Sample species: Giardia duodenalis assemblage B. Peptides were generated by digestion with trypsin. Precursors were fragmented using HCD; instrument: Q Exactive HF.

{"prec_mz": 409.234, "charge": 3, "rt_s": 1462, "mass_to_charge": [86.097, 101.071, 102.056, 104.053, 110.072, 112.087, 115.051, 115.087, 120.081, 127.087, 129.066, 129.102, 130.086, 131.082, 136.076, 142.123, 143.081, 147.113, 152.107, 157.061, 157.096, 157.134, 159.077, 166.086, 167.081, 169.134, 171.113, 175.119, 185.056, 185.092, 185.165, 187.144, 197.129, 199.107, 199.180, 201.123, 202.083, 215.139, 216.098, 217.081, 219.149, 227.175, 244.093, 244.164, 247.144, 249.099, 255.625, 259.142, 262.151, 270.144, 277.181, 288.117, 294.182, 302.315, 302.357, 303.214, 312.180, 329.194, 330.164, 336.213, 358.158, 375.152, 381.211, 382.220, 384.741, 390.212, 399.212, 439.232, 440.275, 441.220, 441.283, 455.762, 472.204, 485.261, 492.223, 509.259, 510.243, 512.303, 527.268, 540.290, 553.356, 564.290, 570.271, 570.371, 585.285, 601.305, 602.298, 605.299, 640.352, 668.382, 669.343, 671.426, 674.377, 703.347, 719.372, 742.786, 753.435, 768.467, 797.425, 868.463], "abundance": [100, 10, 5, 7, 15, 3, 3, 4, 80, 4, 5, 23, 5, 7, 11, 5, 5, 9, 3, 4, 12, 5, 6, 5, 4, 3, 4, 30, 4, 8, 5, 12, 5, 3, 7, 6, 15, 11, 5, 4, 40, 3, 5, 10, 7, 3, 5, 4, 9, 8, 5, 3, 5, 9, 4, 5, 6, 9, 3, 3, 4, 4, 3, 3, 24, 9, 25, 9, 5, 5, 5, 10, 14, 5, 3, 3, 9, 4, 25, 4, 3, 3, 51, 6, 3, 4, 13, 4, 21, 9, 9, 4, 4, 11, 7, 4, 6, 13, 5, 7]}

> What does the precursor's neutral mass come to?
That works out to 1224.680 Da: (m/z − 1.00728) × 3.

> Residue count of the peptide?
Peptide length = 11 residues.

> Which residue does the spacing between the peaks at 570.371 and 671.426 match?
The gap equals 101.055 and corresponds to threonine (T), which has a residue mass of 101.048.

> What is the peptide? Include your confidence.
TNELPTLKPGR (confidence 99%)

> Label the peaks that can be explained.
| m/z | ion |
|---|---|
| 175.12 | y1 +R |
| 329.19 | y3 +PG |
| 570.37 | y5 +LK |
| 671.43 | y6 +T |
| 336.21 | y6²⁺ |
| 768.47 | y7 +P |
| 384.74 | y7²⁺ |
| 441.28 | y8²⁺ +L |
| 216.10 | b2 +TN |
| 86.10 | imm(L/I) |
| 102.06 | imm(E) |
| 112.09 | imm(R-NH3) |
Apparently also in the isolation window: SNILEDIHKR (3+, m/z 408.89): b2 202.08, y2 303.21, y3 440.28, y4 553.36, y5 668.38, y6 797.43